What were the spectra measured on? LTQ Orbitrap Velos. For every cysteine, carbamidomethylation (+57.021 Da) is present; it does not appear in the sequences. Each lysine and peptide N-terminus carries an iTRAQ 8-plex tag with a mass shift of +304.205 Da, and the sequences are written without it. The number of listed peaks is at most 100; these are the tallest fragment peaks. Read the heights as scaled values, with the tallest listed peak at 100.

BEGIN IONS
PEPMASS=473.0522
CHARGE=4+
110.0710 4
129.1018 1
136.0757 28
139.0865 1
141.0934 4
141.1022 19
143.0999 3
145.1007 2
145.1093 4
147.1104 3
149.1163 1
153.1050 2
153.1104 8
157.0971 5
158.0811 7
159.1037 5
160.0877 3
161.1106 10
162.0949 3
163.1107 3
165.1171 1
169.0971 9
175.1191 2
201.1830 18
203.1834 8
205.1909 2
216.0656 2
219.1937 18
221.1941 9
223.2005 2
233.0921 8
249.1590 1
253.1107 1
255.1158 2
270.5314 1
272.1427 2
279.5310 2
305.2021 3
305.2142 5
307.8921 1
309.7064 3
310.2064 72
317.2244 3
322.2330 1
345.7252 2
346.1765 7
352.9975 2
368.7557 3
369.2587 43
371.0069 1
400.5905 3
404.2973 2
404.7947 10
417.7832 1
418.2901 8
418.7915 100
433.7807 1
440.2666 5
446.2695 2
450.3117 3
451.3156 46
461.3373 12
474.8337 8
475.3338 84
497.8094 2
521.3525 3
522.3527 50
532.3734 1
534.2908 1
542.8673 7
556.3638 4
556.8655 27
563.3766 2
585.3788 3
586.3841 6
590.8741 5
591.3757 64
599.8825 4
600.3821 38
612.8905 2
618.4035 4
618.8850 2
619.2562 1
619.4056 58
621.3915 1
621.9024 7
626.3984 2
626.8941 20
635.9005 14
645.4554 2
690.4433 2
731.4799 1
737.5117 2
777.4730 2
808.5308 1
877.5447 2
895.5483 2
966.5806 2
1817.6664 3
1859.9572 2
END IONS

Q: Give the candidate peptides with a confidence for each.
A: KVIYSAPAK, probability 0.99

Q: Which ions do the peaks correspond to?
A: 136.0757 = imm. Y | 141.1022 = AP-CO internal | 169.0971 = AP internal | 305.2142 = intact tag | 310.2064 = y3++ | 345.7252 = y4++ | 369.2587 = b1++ | 418.7915 = b2++ | 451.3156 = y1+ | 475.3338 = b3++ | 522.3527 = y2+ | 556.8655 = b4++ | 591.3757 = b5-H2O++ | 600.3821 = b5++ | 619.4056 = y3+ | 626.8941 = b6-H2O++ | 635.9005 = b6++ | 690.4433 = y4+ | 737.5117 = b1+ | 777.4730 = y5+

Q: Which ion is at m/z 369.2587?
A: It is b1++ at m/z 369.2587: the first residue (K), charge 2+.